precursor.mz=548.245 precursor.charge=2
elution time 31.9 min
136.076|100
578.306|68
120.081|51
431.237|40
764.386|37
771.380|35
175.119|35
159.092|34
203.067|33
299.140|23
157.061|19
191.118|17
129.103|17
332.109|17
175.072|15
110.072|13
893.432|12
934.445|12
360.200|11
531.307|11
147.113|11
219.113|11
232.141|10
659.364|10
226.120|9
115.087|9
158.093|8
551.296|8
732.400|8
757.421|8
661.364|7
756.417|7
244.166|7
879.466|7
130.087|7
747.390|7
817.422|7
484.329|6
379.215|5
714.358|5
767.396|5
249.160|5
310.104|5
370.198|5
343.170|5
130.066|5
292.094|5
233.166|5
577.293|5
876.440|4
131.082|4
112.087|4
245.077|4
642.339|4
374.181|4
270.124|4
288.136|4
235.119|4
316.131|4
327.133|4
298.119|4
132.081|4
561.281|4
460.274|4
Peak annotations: 112.087 (imm. R-NH3), 120.081 (imm. F), 158.093 (y1-NH3), 159.092 (imm. W), 175.072 (a2), 175.119 (y1), 191.118 (internal-FA-CO), 203.067 (b2), 219.113 (internal-FA), 232.141 (y2), 245.077 (internal-DE), 288.136 (internal-EW-CO), 298.119 (internal-EW-H2O), 316.131 (internal-EW), 332.109 (b3), 343.170 (y3-NH3), 360.200 (y3), 374.181 (y6-NH3^2+), 431.237 (y4), 561.281 (y5-NH3), 578.306 (y5), 764.386 (y6), 893.432 (y7)
Candidate: SDEWFAQGR
How sure: 0.99
Formula: C48H66N14O16
Monoisotopic mass: 1094.4781 Da
Matched intensity: 50%
Order not fixed by the main ion series: S1-D2

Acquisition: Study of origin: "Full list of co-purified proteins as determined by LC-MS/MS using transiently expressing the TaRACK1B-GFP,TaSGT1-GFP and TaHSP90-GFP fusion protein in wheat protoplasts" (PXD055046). The sample derives from Triticum aestivum. GFP-tagged wheat proteins TaRACK1B, TaSGT1 and TaHSP90 were transiently expressed in wheat protoplasts and immunoprecipitated to identify their co-purifying interacting proteins by LC-MS/MS. Each run holds the pull-down of one bait protein. Sample details: material: protoplasts; genotype: transient expression of TaSGT1-GFP; treatment: bait TaSGT1-GFP; time: 16 h after transfection; extract: immunoprecipitation eluate. Digest: trypsin. The technique used to fragment the peptides was HCD.